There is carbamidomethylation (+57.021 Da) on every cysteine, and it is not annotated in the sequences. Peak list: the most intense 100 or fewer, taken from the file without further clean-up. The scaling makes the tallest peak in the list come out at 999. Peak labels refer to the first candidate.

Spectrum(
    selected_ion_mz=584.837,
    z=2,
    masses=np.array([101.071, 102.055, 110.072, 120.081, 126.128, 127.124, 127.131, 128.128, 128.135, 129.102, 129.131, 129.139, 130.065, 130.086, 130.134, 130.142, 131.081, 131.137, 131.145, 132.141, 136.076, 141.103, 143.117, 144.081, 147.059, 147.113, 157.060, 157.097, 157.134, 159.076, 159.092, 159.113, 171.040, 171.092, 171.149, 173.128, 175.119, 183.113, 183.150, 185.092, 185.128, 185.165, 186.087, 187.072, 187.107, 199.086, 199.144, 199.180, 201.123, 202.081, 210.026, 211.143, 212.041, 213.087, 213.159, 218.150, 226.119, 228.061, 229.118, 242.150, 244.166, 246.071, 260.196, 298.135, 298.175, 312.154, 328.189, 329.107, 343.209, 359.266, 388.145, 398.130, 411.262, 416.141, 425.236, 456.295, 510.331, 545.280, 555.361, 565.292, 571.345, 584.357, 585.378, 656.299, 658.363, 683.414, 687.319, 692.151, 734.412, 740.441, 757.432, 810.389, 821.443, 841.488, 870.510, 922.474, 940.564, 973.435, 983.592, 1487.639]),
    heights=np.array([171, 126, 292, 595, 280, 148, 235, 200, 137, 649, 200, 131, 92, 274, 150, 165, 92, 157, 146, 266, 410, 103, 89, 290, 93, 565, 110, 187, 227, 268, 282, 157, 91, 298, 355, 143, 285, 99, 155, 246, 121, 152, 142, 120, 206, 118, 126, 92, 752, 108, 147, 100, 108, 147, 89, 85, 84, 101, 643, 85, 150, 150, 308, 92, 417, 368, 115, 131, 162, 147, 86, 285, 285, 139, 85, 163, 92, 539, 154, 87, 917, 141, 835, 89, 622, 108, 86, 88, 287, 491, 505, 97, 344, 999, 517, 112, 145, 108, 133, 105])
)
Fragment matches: y2 at 187.107, y3 at 343.209, y4 at 456.295, y5 at 555.361, y6 at 683.414, y7 at 740.441, y8 at 841.488, y9 at 940.564, b2 at 229.118, b3 at 328.189, a2 at 201.123, Q immonium at 101.071
Candidate: DLVTGQVIRPA (prob. 99%)
Mods: none; Bond coverage: 8 of 10; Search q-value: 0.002; Residues whose order the peaks leave open: D1-L2, P10-A11

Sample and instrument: The digestion used trypsin. The software merged each recognised isotope cluster into one peak at charge 1.